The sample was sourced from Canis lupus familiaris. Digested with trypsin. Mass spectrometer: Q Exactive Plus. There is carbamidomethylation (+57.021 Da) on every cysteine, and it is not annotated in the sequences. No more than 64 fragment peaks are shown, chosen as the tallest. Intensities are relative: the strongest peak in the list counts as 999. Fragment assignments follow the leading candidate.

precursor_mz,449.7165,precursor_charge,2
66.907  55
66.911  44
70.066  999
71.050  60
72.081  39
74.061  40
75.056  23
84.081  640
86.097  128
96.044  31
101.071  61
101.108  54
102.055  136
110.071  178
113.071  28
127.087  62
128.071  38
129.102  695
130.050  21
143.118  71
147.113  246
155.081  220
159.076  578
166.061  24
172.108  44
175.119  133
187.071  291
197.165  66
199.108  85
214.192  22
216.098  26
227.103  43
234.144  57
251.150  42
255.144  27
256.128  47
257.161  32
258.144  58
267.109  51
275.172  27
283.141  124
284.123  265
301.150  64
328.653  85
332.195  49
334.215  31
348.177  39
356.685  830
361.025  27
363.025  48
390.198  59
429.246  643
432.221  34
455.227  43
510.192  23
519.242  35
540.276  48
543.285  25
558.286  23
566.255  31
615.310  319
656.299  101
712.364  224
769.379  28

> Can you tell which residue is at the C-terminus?
Lysine (K)

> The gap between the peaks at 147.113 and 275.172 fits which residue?
Delta = 128.059; match: glutamine (Q) (residue mass 128.059).

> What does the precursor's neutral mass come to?
Taking the proton mass 1.00728 off the m/z and then multiplying by 2 gives 897.418 Da.

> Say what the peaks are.
70.066: imm(P) | 356.685: y7 2+ | 129.102: y1-H2O | 429.246: y4 | 84.081: imm(K-NH3) | 159.076: a2 | 615.310: y6 | 187.071: b2 | 284.123: b3 | 147.113: y1 | 712.364: y7 | 155.081: internal-PG | 102.055: imm(E) | 283.141: internal-PGQ | 199.108: internal-EP-CO | 127.087: internal-PG-CO | 101.071: imm(Q) | 258.144: y2-NH3 | 101.108: imm(K) | 332.195: y3 | 540.276: y5-H2O | 256.128: a3 | 227.103: internal-EP | 257.161: y2-H2O | 566.255: internal-PGEPGQ | 275.172: y2 | 558.286: y5

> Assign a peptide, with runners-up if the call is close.
GEPGEPGQK
P(correct): 0.99
Probable co-eluting peptide: KIHENEK, 2+, precursor 449.24. Ions: 390.198: y3 | 519.242: y4 | 656.299: y5 | 769.379: y6